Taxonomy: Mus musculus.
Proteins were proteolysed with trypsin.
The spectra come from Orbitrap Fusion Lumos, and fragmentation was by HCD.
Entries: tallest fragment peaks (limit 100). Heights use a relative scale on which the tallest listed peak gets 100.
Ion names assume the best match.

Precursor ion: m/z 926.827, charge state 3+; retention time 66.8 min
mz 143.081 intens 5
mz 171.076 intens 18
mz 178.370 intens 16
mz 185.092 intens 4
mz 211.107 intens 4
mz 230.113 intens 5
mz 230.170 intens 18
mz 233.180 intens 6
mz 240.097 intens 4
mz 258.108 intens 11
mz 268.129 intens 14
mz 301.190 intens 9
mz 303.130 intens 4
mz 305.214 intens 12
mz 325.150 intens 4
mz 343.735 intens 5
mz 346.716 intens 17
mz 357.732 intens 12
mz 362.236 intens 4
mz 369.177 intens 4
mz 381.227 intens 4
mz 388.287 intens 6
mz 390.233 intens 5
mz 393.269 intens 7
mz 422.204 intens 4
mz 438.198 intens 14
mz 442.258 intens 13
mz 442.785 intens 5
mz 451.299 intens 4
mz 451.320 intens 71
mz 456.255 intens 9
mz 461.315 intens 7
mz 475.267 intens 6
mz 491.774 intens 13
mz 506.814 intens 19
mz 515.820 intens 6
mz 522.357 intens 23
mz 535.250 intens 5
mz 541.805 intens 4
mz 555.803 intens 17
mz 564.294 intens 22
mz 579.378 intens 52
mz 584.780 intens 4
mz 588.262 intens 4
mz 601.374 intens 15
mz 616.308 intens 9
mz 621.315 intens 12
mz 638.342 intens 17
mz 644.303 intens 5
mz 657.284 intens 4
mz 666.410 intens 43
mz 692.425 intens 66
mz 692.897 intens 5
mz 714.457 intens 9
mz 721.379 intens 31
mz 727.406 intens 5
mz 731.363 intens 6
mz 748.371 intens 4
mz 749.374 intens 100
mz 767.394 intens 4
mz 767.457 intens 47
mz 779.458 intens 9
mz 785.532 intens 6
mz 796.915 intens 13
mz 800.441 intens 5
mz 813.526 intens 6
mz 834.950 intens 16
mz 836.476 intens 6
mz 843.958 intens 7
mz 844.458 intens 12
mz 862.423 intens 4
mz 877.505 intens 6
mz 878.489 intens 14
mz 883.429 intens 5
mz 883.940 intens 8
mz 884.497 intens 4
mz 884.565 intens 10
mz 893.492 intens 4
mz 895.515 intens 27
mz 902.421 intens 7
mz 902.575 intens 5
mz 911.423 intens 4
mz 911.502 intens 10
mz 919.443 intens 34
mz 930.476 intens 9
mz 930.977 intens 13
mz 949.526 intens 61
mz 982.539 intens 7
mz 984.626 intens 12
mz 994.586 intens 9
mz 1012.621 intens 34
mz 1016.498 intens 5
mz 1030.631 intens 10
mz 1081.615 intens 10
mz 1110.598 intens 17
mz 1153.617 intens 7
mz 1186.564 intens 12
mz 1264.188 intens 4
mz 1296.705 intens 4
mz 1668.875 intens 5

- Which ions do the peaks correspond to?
  185.09 is internal PS, 230.11 is internal QT, 301.19 is b3-H3PO4++, 303.13 is internal SSQ, 305.21 is tag ion, 357.73 is b4-H3PO4++, 442.79 is b6-H3PO4++, 451.32 is y1, 456.26 is b5++, 461.32 is b1, 491.77 is b6++, 506.81 is b7-H3PO4++, 522.36 is y2, 555.80 is b7++, 579.38 is y3, 588.26 is internal PSTSSQ, 601.37 is b3-H3PO4, 666.41 is y4, 692.90 is b11-H3PO4++, 714.46 is b4-H3PO4, 767.46 is y5, 800.44 is b13-H3PO4++, 813.53 is b5-H3PO4, 843.96 is b14-H3PO4++, 844.46 is b14-H3PO4++ isotope, 877.51 is y6-H2O, 878.49 is y6-NH3, 883.94 is b14-H2O++, 884.57 is b6-H3PO4, 893.49 is b5-H2O, 895.52 is y6, 911.50 is b5, 982.54 is b6, 994.59 is y7, 1012.62 is b7-H3PO4, 1081.62 is y8, 1110.60 is b7, 1296.71 is y10, 1668.88 is y14

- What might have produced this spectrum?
  #1 [+304.2071]-RAS[+79.9663]LVAQPSTSSQSVQTSGAK[+304.2071] | 99%

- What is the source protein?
  SAYSvFN domain-containing protein 1 (Saysd1, Q8K190), residues 14 to 34.

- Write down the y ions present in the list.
  y1, y2, y3, y4, y5, y6, y7, y8, y10 and y14.

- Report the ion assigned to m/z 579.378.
  The signal at m/z 579.378 is annotated y3: the last 3 residues (GAK), charge 1+.